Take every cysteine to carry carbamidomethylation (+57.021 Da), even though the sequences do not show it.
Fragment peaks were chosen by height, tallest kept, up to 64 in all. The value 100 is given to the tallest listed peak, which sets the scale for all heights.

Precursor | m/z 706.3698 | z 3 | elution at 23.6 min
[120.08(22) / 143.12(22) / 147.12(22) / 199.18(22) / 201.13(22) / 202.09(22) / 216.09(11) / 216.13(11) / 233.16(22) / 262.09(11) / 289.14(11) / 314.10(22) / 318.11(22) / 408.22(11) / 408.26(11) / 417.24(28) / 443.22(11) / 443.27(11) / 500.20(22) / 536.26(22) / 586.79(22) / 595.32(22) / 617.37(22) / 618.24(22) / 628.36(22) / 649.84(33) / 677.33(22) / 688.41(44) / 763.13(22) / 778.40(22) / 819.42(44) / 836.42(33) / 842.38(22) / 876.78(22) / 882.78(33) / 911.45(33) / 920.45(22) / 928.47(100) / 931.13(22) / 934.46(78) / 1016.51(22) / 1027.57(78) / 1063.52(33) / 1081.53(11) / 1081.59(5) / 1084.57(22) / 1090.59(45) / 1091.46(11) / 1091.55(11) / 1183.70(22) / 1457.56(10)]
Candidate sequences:
1. TRGISINGEVGVDMASLQAAK (highly likely, 90%)
Elemental formula: C88H153N27O31S; Precursor neutral mass: 2116.088 Da
What each peak is:
- 928.47: b9
- 934.46: y9
- 1027.57: b10
- 688.41: y7
- 649.84: b13^2
- 836.42: y17-H2O^2
- 911.45: b9-NH3
- 201.13: y2-NH3
- 318.11: int. DMA
- 595.32: y12^2
- 617.37: y6
- 1016.51: y10-NH3
- 1084.57: b11

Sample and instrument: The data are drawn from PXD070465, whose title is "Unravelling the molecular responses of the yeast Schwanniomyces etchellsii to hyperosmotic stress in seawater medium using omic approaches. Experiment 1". Sample conditions: organism: Schwanniomyces etchellsii; strain: CECT 11406; material: yeast cells. Peptides were produced with trypsin as the protease. The spectra were recorded on TripleTOF 6600+.